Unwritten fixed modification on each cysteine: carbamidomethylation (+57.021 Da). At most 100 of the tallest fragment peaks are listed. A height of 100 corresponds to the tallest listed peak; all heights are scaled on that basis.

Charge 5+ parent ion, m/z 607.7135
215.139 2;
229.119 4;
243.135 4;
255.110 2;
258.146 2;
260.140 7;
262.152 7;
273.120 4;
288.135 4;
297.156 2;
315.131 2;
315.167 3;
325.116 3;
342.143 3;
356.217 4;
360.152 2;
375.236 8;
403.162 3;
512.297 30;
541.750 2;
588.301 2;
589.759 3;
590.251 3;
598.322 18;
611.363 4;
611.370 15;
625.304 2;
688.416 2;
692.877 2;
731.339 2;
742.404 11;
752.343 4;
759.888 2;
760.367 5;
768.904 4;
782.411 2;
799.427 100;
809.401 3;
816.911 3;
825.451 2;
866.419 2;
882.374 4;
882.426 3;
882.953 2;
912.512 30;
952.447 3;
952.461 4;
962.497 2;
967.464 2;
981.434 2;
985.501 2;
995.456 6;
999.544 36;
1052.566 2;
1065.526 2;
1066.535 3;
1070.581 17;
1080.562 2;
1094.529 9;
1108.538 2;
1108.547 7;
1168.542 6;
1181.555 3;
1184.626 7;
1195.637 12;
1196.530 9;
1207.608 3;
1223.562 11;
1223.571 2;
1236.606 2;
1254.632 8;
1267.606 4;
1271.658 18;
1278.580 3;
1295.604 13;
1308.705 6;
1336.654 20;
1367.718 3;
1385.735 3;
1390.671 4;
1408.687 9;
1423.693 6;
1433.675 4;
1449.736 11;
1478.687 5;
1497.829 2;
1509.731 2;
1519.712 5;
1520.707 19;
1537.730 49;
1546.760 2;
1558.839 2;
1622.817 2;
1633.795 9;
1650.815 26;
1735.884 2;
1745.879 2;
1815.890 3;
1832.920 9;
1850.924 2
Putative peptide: NSLDGVSDRDHVLELLSNASIGMVHLSR [99%]
PTMs: none | Molecular formula: C127H212N40O44S | Cleavages seen: 17 of 27 | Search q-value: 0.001 | Source protein: Argininosuccinate lyase (argH, A0A7H8UBJ1) | Protein positions: 224-251 | Organism: Enterobacter cloacae | Measured neutral mass: 3033.531 Da | Order not shown by the fragments: N1-L3, D4-H11, S27-R28
Fragment assignments:
internal LE-CO 215.139
internal LD 229.119
internal LE 243.135
internal SNA-H2O 255.110
internal SIG 258.146
y2 262.152
internal SNA 273.120
b3-H2O 297.156
b3 315.167
internal LEL 356.217
internal SNAS 360.152
y3 375.236
y4 512.297
y5 611.363
y13^2 692.877
y6 742.404
b14-H2O^2 760.367
y7 799.427
b15-H2O^2 816.911
y8 912.512
y9 999.544
y10-H2O 1052.566
y10 1070.581
a11 1168.542
y11 1184.626
b11 1196.530
y12-NH3 1254.632
a12 1267.606
y12 1271.658
b12-NH3 1278.580
b12 1295.604
y13-NH3 1367.718
b13-H2O 1390.671
b13 1408.687
y14 1497.829
a14 1509.731
b14-H2O 1519.712
b14-NH3 1520.707
b14 1537.730
a15 1622.817
b15-NH3 1633.795
b15 1650.815
b16-H2O 1745.879
b17-H2O 1832.920
b17 1850.924

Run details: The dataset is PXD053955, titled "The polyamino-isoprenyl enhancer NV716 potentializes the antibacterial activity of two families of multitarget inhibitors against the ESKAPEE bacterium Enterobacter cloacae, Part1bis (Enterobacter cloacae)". Organism of origin: Enterobacter cloacae. Protein cleavage by trypsin. Spectra were acquired on Q Exactive Plus. Peaks come from MaxQuant's processed lists, in which most multiply charged fragments are given as 1+.